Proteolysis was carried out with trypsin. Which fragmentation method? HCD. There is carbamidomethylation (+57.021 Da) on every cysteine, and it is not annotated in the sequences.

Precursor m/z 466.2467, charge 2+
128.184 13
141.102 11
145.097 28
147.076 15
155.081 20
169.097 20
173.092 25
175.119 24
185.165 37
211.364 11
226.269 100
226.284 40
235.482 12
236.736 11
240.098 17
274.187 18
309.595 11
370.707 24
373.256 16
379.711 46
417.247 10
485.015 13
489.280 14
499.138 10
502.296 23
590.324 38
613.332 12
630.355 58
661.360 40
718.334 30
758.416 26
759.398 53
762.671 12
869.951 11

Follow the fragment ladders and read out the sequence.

Precursor record: m/z 466.2467 | charge 2+ | neutral mass 930.479 Da.

Series: y; read from: C-terminus; start: water plus a proton (19.018):
y1 175.119: +156.101 = R
y2 274.187: +99.068 = V
y3 373.256: +99.069 = V
y4 502.296: +129.040 = E
y5 630.355: +128.059 = Q
y6 759.398: +129.043 = E
Taking the last y ion from MH+ leaves 172.09 = possibly A + T

Partial sequence: <gap 172.09>EQEVVR.

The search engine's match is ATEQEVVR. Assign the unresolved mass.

172.09 Da is AT, whose residues add up to 172.085.
Peptide mass: 930.477 Da (calculated).

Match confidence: 99%
What each peak is: {"a2": 145.097, "b2-H2O": 155.081, "b2": 173.092, "y1": 175.119, "y2": 274.187, "y3": 373.256, "y4": 502.296, "y5-NH3": 613.332, "y5": 630.355, "y6": 759.398}